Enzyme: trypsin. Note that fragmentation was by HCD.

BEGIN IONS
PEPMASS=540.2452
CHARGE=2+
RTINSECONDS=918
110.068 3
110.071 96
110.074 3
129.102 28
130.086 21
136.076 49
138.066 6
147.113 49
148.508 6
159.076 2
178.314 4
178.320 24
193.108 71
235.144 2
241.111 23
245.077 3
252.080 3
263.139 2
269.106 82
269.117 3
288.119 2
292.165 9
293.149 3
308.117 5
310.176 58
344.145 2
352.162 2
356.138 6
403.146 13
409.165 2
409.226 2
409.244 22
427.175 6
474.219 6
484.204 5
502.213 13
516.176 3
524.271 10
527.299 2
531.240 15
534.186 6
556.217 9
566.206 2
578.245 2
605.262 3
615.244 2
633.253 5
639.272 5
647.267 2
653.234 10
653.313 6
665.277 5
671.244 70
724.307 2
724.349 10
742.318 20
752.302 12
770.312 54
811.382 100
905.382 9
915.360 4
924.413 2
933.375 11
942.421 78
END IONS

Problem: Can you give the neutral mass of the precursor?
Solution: Using (m/z − 1.00728) × 2, the mass is 1078.476 Da.

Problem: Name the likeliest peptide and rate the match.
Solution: HMSAEDVYK 99%

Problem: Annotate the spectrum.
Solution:
| m/z | ion |
|---|---|
| 110.071 | H immonium |
| 129.102 | y1-18 |
| 130.086 | y1-17 |
| 136.076 | Y immonium |
| 147.113 | y1 |
| 159.076 | int. SA |
| 235.144 | int. VY-28 |
| 241.111 | a2 |
| 245.077 | int. ED |
| 263.139 | int. VY |
| 269.106 | b2 |
| 288.119 | int. SAE |
| 292.165 | y2-18 |
| 293.149 | y2-17 |
| 310.176 | y2 |
| 344.145 | int. EDV |
| 356.138 | b3 |
| 403.146 | int. SAED |
| 409.165 | b4-18 |
| 409.244 | y3 |
| 427.175 | b4 |
| 524.271 | y4 |
| 531.240 | precursor-18^2+ |
| 556.217 | b5 |
| 653.234 | b6-18 |
| 653.313 | y5 |
| 671.244 | b6 |
| 724.349 | y6 |
| 742.318 | a7 |
| 752.302 | b7-18 |
| 770.312 | b7 |
| 811.382 | y7 |
| 905.382 | a8 |
| 915.360 | b8-18 |
| 924.413 | y8-18 |
| 933.375 | b8 |
| 942.421 | y8 |

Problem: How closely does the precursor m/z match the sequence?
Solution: Error in ppm: +0.5 (calculated m/z 540.2449).